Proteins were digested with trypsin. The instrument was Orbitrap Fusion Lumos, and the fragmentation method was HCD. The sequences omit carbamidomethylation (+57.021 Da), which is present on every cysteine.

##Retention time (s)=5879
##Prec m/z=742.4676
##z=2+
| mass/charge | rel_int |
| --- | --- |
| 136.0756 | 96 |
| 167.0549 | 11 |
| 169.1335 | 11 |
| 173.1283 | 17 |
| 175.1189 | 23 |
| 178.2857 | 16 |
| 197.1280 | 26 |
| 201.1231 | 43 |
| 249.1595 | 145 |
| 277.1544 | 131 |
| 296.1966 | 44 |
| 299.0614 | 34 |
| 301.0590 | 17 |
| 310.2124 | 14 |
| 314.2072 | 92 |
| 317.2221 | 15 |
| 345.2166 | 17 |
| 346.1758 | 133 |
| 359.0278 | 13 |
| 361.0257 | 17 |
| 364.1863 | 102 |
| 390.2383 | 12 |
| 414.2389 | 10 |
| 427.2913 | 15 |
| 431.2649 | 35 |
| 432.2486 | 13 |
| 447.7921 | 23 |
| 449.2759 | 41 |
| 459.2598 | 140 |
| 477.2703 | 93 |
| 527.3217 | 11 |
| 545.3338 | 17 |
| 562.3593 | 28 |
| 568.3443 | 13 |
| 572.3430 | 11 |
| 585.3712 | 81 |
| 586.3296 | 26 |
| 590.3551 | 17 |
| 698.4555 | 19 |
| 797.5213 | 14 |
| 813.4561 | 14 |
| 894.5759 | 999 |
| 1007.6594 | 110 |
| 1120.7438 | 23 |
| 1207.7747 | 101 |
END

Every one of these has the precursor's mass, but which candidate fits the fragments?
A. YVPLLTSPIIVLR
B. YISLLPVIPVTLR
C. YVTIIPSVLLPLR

The peptide is YISLLPVIPVTLR (B).

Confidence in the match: 0.99
Fragment assignments: Imm-Y at 136.08; int(PV-CO) at 169.13; int(IS-CO) at 173.13; y_1 at 175.12; int(PV) at 197.13; int(IS) at 201.12; a_2 at 249.16; b_2 at 277.15; int(ISL-H2O) at 296.20; int(LPV) at 310.21; int(ISL) at 314.21; b_3-H2O at 346.18; b_3 at 364.19; int(ISLL) at 427.29; y_8 2+ at 447.79; a_4 at 449.28; b_4-H2O at 459.26; b_4 at 477.27; a_5 at 562.36; y_5-NH3 at 568.34; b_5-H2O at 572.34; y_5 at 585.37; b_5 at 590.36; y_6 at 698.46; y_7 at 797.52; y_8 at 894.58; y_9 at 1007.66; y_10 at 1120.74; y_11 at 1207.77